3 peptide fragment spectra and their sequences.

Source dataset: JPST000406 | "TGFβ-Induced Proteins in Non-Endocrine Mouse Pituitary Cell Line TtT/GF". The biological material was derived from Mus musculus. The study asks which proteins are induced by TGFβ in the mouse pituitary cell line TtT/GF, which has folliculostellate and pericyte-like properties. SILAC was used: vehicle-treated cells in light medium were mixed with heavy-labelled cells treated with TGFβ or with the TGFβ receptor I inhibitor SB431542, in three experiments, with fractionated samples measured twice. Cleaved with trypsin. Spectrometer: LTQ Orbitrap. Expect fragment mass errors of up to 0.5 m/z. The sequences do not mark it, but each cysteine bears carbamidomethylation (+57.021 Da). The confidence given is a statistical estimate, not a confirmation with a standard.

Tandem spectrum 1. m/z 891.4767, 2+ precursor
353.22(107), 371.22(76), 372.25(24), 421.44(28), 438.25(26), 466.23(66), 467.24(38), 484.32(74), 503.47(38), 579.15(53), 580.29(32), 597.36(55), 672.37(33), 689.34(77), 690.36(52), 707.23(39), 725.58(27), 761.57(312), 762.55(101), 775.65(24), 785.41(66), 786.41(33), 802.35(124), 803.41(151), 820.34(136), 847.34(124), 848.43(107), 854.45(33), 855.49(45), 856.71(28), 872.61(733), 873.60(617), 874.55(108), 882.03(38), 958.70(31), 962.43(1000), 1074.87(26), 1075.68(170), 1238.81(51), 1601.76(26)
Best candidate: ISQTNYIPTQQDVLR[+6.0201]
Est. probability: 0.90
Next best: none
Annotation:
* 689.34 = b6-H2O
* 707.23 = b6
* 802.35 = b7-H2O
* 803.41 = b7-NH3
* 820.34 = b7
* 847.34 = y7-H2O
* 962.43 = y8
* 1075.68 = y9
* 1601.76 = b14

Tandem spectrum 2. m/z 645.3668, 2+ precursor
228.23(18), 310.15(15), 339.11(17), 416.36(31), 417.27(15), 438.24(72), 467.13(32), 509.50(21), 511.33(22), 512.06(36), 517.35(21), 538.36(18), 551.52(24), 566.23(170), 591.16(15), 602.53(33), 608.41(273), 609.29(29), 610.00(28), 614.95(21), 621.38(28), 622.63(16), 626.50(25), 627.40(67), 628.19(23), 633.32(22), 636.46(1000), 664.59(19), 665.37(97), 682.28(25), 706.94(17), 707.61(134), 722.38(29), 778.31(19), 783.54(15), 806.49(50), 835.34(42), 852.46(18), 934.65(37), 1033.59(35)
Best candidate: QQVQVVGLQER[+6.0201]
Est. probability: 0.99
Next best: none
Annotation:
* 438.24 = y3
* 467.13 = b4-NH3
* 517.35 = y9^2
* 551.52 = y4
* 566.23 = b5-NH3
* 608.41 = y5
* 609.29 = y5 M+1
* 636.46 = precursor-H2O^2
* 665.37 = b6-NH3
* 682.28 = b6
* 707.61 = y6
* 722.38 = b7-NH3
* 806.49 = y7
* 934.65 = y8
* 1033.59 = y9

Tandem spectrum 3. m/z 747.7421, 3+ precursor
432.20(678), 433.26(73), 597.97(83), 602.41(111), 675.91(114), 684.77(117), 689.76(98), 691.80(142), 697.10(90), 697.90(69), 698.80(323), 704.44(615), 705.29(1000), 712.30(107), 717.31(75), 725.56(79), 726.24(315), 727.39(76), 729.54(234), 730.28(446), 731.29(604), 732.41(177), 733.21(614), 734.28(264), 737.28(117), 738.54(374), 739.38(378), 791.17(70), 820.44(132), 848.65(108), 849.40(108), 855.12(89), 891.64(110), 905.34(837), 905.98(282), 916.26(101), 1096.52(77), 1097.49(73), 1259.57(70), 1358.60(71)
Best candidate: GSQGPPGPIGPPGLIGEQGIPGPR[+6.0201]
Est. probability: 0.90
Next best: none
Annotation:
* 432.20 = y4
* 433.26 = y4 M+1
* 597.97 = b14-H2O^2
* 602.41 = y6
* 691.80 = b16^2
* 712.30 = y7-H2O
* 726.24 = y15^2
* 730.28 = y7
* 791.17 = b9
* 820.44 = b18^2 or a10
* 848.65 = b10 or b19^2
* 905.34 = b20^2
* 916.26 = y9